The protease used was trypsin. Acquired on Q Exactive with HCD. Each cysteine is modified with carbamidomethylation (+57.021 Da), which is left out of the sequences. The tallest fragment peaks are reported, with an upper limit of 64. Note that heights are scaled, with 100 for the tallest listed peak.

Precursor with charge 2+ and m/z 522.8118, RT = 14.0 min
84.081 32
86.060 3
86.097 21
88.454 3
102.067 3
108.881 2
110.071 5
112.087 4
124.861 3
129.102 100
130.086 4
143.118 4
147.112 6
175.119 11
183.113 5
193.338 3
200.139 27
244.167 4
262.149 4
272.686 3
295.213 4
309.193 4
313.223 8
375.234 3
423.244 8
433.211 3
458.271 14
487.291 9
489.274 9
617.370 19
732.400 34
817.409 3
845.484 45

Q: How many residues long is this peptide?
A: Its length is 9 residues.

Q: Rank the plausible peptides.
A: AKIDKNLSR
Certainty: 99%
Other possibilities: none in contention

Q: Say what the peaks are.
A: 84.08 = imm(K-NH3); 86.10 = imm(L/I); 112.09 = imm(R-NH3); 175.12 = y1; 183.11 = b2-NH3; 200.14 = b2; 262.15 = y2; 295.21 = b3-H2O; 309.19 = y5^2; 313.22 = b3; 375.23 = y3; 423.24 = y7^2; 487.29 = y8^2; 489.27 = y4; 617.37 = y5; 732.40 = y6; 845.48 = y7

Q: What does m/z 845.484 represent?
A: Identity of m/z 845.484: y7 - the last 7 residues (IDKNLSR), charge 1+.